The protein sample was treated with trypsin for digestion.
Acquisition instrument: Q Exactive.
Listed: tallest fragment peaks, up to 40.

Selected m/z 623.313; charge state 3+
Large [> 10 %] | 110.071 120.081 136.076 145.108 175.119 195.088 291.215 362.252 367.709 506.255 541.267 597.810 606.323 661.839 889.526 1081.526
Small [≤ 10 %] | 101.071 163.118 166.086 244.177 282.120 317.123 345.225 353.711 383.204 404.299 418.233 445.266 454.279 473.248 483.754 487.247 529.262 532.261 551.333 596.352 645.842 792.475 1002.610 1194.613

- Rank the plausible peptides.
  [iTRAQ4plex]-MK[iTRAQ4plex]GETMDLQHGSVF (prob. 99%)

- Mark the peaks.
  166.086 = y1 | 367.709 = b4^2 | 418.233 = b5^2 | 483.754 = b6^2 | 1081.526 = b7 | 541.267 = b7^2 | 1194.613 = b8 | 597.810 = b8^2 | 661.839 = b9^2 | 532.261 = b7-H2O^2 | 195.088 = int. HG | 282.120 = int. HGS | 101.071 = immonium Q | 110.071 = immonium H | 120.081 = immonium F | 145.108 = whole tag

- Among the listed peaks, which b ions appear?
  b4, b5, b6, b7, b8 and b9.

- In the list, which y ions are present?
  y1.

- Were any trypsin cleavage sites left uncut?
  Missed cleavages: 1; C-terminal to K2.

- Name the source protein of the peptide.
  L-lactate dehydrogenase (Ldhal6b, Q8BVP2), residues 108 to 121.